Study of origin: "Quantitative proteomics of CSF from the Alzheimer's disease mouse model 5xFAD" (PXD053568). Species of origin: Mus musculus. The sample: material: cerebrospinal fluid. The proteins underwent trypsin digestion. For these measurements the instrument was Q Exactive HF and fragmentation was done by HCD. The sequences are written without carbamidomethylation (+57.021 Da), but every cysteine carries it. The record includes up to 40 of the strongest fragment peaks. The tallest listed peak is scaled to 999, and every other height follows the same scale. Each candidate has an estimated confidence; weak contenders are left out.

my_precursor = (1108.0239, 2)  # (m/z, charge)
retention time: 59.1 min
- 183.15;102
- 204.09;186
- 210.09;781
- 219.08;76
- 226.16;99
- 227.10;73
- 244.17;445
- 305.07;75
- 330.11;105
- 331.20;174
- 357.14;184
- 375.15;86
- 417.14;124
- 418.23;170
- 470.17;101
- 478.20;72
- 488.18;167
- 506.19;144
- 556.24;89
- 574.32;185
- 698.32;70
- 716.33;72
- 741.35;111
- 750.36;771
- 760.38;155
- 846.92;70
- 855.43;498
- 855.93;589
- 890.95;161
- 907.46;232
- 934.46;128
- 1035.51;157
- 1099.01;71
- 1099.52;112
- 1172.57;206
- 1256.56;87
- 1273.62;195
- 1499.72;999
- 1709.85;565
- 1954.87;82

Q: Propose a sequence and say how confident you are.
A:
- MSESAPLPETHQFGEGVSSPK - high

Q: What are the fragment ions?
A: 219.08 (b2), 226.16 (y2-H2O), 227.10 (internal-PE), 244.17 (y2), 330.11 (b3-H2O), 331.20 (y3), 375.15 (internal-SESA), 417.14 (b4-H2O), 418.23 (y4), 478.20 (a5), 488.18 (b5-H2O), 506.19 (b5), 574.32 (y6), 698.32 (b7-H2O), 716.33 (b7), 741.35 (y14-H2O 2+), 750.36 (y14 2+), 760.38 (y8), 846.92 (y16-NH3 2+), 855.43 (y16 2+), 855.93 (y16 2+ isotope), 890.95 (y17 2+), 907.46 (y9), 934.46 (y18 2+), 1035.51 (y10), 1099.01 (p-H2O 2+), 1099.52 (p-H2O 2+ isotope), 1172.57 (y11), 1273.62 (y12), 1499.72 (y14), 1709.85 (y16)